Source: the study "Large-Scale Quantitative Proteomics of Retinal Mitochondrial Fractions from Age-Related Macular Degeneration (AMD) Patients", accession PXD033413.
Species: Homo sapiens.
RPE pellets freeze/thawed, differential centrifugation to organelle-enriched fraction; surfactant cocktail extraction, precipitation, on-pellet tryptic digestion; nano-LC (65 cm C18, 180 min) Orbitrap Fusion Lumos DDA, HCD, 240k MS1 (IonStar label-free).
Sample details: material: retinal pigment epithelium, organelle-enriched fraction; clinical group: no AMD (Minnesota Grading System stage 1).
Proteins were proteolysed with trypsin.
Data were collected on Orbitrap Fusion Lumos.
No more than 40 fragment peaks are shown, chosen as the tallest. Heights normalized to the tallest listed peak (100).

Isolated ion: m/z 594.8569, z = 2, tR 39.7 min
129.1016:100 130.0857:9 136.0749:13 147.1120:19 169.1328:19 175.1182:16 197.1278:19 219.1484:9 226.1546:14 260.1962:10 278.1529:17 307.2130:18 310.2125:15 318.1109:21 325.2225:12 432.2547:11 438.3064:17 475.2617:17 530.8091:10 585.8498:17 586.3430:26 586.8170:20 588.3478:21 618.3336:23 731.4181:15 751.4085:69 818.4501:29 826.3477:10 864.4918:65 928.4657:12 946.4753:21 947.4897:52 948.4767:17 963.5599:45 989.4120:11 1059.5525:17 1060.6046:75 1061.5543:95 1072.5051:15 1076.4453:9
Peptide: KPVIYLSAAAR (prob. 0.99)
Precursor error: -2.9 ppm
Order not fixed by the main ion series: S7-A10
Interpreted peaks: 1060.6046: y10 | 751.4085: y7 | 864.4918: y8 | 963.5599: y9 | 586.3430: precursor-NH3++ | 588.3478: y6 | 197.1278: int. PV | 169.1328: int. PV-CO | 307.2130: b3-H2O | 585.8498: precursor-H2O++ | 438.3064: b4 | 475.2617: y5 | 175.1182: y1 | 310.2125: int. PVI | 226.1546: b2 | 136.0749: Y immonium | 325.2225: b3 | 530.8091: y10++